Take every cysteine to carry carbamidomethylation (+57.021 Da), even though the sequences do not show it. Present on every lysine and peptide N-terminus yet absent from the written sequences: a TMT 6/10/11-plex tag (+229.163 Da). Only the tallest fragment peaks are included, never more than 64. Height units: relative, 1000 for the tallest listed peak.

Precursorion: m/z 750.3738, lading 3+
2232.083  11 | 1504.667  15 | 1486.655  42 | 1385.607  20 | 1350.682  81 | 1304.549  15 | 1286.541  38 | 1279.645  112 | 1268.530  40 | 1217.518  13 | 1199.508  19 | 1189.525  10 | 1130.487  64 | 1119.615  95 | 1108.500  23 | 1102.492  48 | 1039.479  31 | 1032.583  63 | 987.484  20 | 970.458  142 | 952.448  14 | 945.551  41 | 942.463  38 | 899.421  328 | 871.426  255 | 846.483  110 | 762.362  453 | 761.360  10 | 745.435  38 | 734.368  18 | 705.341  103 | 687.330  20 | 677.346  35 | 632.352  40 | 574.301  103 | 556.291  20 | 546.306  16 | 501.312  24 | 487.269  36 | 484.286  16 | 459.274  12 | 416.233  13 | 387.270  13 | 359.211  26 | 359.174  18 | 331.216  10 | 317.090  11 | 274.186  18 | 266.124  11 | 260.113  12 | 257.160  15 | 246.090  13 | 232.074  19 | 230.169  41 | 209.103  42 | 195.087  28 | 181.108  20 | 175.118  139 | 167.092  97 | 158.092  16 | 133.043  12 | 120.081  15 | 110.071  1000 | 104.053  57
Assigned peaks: imm. H (110.07); b6 (762.36); b7 (899.42); a7 (871.43); b8 (970.46); y1 (175.12); y11 (1279.65); y7 (846.48); b4 (574.30); b5 (705.34); internal GH-CO (167.09); y10 (1119.62); y12 (1350.68); b9 (1130.49); y9 (1032.58); imm. M (104.05); a9 (1102.49); internal HA (209.10); b13-H2O (1486.66); intact tag (230.17); y8 (945.55); y5 (632.35); a8 (942.46); b11-H2O (1286.54); y6 (745.44); b3 (487.27); a5 (677.35); internal GH (195.09); b1 (359.21); y4 (501.31); b5-H2O (687.33); internal HA-CO (181.11); b4-H2O (556.29); b12-H2O (1385.61); internal AC (232.07); b10-H2O (1199.51); internal LMN (359.17); y2 (274.19); a6 (734.37); y1-NH3 (158.09); y4-NH3 (484.29); a4 (546.31); b11 (1304.55); b13 (1504.67); y2-NH3 (257.16); b8-H2O (952.45); y3 (387.27); internal MN (246.09); b10 (1217.52); b2 (416.23); imm. C(cam) (133.04); a3 (459.27); internal GHA (266.12); a1 (331.22); a10 (1189.53)
Leading candidate: EGASMGHACSSVTLMNLVR
ID confidence: firm, 99%
Modifications: only the fixed ones
Formula: C89[13C]4H158N27[15N]O30S3
Theoretical neutral mass: 2248.0965 Da
Precursor mass error: +1.3 ppm
Cleavages seen: 18 of 18
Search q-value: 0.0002
Species: Nematostella vectensis
Stretches of unproven order: none

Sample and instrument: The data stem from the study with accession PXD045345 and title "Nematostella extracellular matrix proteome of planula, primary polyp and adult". The origin of the sample is Nematostella vectensis. Sample conditions: material: decellularized mesoglea (extracellular matrix). Proteins were subjected to digestion with trypsin. Source instrument: Q Exactive.